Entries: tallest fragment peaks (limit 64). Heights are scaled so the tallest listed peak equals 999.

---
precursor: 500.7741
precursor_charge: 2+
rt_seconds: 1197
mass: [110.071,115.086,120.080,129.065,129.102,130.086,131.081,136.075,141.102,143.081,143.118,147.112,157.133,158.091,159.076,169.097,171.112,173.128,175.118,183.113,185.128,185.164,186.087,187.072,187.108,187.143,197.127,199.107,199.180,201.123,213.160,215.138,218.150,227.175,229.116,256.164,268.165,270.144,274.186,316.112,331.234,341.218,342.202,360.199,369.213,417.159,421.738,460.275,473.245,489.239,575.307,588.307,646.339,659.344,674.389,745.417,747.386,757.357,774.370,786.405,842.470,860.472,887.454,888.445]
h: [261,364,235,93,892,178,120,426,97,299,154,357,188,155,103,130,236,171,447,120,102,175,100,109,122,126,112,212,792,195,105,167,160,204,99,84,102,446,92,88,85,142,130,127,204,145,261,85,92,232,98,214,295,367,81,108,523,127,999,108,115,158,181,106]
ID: LLDAVEANR (confidence 99%)
Modifications: none
Molecular formula: C42H73N13O15
Mass error: -1.3 ppm
Backbone bonds with an ion: 7 of 8
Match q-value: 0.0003
Precursor neutral mass: 999.534 Da
Marked peaks:
y1-NH3	158.091
y1	175.118
a2	199.180
b2	227.175
b3	342.202
y3	360.199
y4	489.239
y5	588.307
y6	659.344
y7	774.370
y8	887.454

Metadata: Recorded for this sample: organism: human gut metagenome; material: feces (ex vivo cultured gut microbiota). The sample was digested using trypsin. Instrument: Orbitrap Exploris 480 (fragmentation by HCD).